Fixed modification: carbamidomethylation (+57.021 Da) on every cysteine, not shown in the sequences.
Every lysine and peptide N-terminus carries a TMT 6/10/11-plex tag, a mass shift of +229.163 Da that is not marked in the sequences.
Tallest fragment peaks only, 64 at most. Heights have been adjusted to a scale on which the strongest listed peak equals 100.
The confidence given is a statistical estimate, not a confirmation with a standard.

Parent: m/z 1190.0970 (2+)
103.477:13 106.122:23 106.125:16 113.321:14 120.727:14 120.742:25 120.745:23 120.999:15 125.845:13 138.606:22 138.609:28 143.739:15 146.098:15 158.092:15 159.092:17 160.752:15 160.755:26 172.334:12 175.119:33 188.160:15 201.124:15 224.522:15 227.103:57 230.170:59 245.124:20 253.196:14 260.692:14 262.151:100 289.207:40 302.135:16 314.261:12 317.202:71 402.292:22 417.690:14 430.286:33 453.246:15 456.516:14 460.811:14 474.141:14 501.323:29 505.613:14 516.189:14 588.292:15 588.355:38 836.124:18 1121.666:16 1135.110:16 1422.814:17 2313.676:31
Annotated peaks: 175.119 (y1 +R) | 262.151 (y2 +S) | 317.202 (b1 +S) | 430.286 (b2 +L) | 501.323 (b3 +A) | 588.355 (b4 +S) | 158.092 (y1-NH3) | 245.124 (y2-NH3) | 289.207 (a1) | 402.292 (a2) | 159.092 (immonium W) | 230.170 (whole tag)
Proposed peptide: SLASVTSEEWSTIPEVGDSR
Confidence: 0.90
Other possibilities: none in contention
PTMs: only the fixed ones
Molecular formula: C99[13C]4H164N25[15N]O38
Share of listed intensity explained: 42%
Cleavages seen: 6 of 19
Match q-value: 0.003
Source protein: Pre-mRNA-processing factor 6 (Prp6, Q9VVU6)
Order taken from the database: V5-D18

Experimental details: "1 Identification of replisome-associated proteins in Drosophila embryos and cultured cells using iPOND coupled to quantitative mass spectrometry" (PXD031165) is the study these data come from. In terms of species, the sample is from Drosophila melanogaster. EdU pulse (about 10 min) or thymidine chase (30 min), formaldehyde fixation, click biotinylation, streptavidin capture; trypsin digestion, TMT10plex labelling, MudPIT LC-MS/MS on Exploris 480 (embryos) or Q Exactive HF (S2 cells), Proteome Discoverer search results. Sample details: material: whole embryos; time: 3-5 h after egg laying (post-MZT); extract: iPOND streptavidin pull-down of EdU-labelled nascent chromatin; multiplexed conditions: EdU pulse and thymidine chase replicates. Protease: trypsin. Fragmentation technique: HCD.